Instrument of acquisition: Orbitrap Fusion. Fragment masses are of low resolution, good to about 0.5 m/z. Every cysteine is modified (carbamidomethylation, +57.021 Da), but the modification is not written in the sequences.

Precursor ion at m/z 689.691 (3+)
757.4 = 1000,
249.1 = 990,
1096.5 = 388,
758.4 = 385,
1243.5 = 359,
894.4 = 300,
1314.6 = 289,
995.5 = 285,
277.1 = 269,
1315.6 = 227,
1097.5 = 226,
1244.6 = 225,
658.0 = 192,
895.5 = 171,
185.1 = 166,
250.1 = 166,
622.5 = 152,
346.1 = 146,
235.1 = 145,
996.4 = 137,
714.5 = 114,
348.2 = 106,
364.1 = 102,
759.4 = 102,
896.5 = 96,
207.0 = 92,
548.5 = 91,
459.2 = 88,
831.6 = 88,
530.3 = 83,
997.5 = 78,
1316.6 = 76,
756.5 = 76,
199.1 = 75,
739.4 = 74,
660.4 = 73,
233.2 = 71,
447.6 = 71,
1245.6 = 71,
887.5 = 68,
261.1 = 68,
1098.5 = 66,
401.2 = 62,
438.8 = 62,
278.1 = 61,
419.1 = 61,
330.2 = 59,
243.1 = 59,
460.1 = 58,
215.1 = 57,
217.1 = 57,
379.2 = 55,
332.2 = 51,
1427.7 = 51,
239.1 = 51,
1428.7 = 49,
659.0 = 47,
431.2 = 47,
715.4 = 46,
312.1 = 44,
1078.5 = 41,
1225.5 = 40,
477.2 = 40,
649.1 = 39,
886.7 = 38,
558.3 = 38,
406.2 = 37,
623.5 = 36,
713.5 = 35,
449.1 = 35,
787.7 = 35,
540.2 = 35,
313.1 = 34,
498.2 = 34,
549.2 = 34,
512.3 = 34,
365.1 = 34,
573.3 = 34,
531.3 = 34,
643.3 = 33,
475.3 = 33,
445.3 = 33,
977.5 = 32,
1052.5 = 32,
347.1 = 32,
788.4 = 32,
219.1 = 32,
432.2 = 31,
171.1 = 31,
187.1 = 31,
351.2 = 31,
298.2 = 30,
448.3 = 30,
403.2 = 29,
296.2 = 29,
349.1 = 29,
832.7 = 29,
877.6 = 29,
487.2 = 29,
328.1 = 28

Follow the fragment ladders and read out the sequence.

Precursor at m/z 689.691 and 3+, hence neutral mass 2066.051 Da.

y series from the C-terminal end, starting value H2O + H+ (19.018):
y? 185.1: +166.1 = a gap that this step does not resolve
y? 298.2: +113.1 = L/I
y? 445.3: +147.1 = F
y? 573.3: +128.0 = K/Q
y? 660.4: +87.1 = S
y? 757.4: +97.0 = P
y? 894.4: +137.0 = H
y? 995.5: +101.1 = T
y? 1096.5: +101.0 = T
y? 1243.5: +147.0 = F
y? 1314.6: +71.1 = A
y? 1427.7: +113.1 = L/I
Going from the last y ion to the whole peptide (MH+): 639.4 = a gap that this step does not resolve

b series, N-terminal residue first, counted from a proton (1.007):
b2 277.1: +276.1 = a gap that could be E + F, or E + M(+15.99), or L/I + Y
b3 406.2: +129.1 = E

The complement of y 1427.7 lies 234.2 from b 406.2: a gap that could be A + Y, or F + S, or H + P, or M(+15.99) + S

Combined: (276.1 Da)E(234.2 Da)LAFTTHPS(K/Q)FL(166.1 Da). These steps give only the mass of each gap. Any L could be I.

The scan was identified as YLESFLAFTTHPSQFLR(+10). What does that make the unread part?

- YL: calculated 276.147, observed 276.1
- SF: calculated 234.100, observed 234.2
- R(+10): calculated 166.109, observed 166.1
Peptide mass: 2066.050 Da (calculated).

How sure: confident
Marked peaks: y1 +R(+10) 185.1, y2 +L 298.2, y3 +F 445.3, y4 +Q 573.3, y5 +S 660.4, y6 +P 757.4, y6++ 379.2, y7 +H 894.4, y8 +T 995.5, y8++ 498.2, y9 +T 1096.5, y10 +F 1243.5, y10++ 622.5, y11 +A 1314.6, y11++ 658.0, y12 +L 1427.7, y12++ 714.5, y14++ +SF 831.6, b2 +YL 277.1, b3 +E 406.2, y5-NH3 643.3, y8-H2O 977.5, y9-H2O 1078.5, a2 249.1, y6 isotope 758.4, y7 isotope 895.5, y8 isotope 996.4, y9 isotope 1097.5, y10 isotope 1244.6, y11 isotope 1315.6, y12 isotope 1428.7